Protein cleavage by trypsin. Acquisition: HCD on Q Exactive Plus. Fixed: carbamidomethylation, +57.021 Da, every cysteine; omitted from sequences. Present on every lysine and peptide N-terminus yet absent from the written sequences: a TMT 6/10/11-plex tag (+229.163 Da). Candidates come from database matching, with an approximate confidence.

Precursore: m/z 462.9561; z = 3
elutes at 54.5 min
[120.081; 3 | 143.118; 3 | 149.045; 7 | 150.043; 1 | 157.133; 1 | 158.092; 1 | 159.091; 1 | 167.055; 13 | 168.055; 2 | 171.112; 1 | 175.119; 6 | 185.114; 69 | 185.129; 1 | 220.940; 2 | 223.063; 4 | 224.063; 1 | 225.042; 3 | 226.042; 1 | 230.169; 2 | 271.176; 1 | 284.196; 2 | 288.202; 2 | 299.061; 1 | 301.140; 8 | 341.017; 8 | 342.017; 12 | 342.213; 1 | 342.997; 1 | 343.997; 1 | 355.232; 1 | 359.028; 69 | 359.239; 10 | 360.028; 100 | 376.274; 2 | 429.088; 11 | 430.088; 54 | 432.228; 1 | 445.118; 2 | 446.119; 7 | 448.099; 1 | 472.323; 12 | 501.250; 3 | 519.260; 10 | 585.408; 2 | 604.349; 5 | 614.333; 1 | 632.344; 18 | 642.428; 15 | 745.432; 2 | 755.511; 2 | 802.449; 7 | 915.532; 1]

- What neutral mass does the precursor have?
  Evaluating 3 × (m/z − 1.00728) gives 1385.846 Da.

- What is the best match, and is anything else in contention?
  DSSLLGLIAIR
Posterior probability: 99%
Other contenders: none

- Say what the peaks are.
  b4 (632.344); y6 (642.428); y4 (472.323); b3 (519.260); y3 (359.239); b6 (802.449); y1 (175.119); a4 (604.349); b3-H2O (501.250); y2 (288.202); y7 (755.511); cleaved tag (230.169); y5 (585.408); b5 (745.432); y2-NH3 (271.176); b4-H2O (614.333); y1-NH3 (158.092); y3-NH3 (342.213); b2 (432.228); b7 (915.532)

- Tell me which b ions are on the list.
  b2, b3, b4, b5, b6 and b7.

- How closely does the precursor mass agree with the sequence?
  theoretical_mz=462.9554; error=+1.4 ppm.

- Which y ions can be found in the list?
  y1, y2, y3, y4, y5, y6 and y7.